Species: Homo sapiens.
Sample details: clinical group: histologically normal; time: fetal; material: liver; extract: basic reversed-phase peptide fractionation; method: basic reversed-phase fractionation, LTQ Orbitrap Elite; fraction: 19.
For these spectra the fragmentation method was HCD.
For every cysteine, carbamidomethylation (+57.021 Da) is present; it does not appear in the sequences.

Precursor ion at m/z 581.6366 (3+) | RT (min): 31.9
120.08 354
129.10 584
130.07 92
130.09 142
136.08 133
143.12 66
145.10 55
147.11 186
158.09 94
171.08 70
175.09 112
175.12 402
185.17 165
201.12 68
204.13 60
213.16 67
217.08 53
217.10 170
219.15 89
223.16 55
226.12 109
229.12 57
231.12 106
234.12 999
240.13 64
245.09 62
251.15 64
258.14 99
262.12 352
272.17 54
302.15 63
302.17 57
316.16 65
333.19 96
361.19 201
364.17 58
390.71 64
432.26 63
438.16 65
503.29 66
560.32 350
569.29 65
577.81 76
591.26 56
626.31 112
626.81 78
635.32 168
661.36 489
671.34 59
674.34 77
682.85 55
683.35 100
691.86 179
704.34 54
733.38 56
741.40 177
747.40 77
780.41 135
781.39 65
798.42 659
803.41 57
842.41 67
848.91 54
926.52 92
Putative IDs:
* NFVIDNNKHTGAVSAR | near certain
Modified residues: none
Monoisotopic mass: 1741.8860 Da
Error: +1.1 ppm
Species: Homo sapiens
Precursor neutral mass: 1741.888 Da
Assigned peaks:
* 175.12 = y_1
* 333.19 = y_3
* 432.26 = y_4
* 503.29 = y_5
* 560.32 = y_6
* 661.36 = y_7
* 798.42 = y_8
* 926.52 = y_9
* 577.81 = y_11++
* 635.32 = y_12++
* 691.86 = y_13++
* 741.40 = y_14++
* 262.12 = b_2
* 361.19 = b_3
* 158.09 = y_1-NH3
* 316.16 = y_3-NH3
* 780.41 = y_8-H2O
* 781.39 = y_8-NH3
* 390.71 = y_8-H2O++
* 569.29 = y_11-NH3++
* 626.31 = y_12-H2O++
* 626.81 = y_12-NH3++
* 682.85 = y_13-H2O++
* 683.35 = y_13-NH3++
* 245.09 = b_2-NH3
* 234.12 = a_2
* 185.17 = int(VI-CO)
* 201.12 = int(ID-CO)
* 213.16 = int(VI)
* 229.12 = int(ID)
* 240.13 = int(AVS-H2O)
* 258.14 = int(AVS)
* 120.08 = immonium F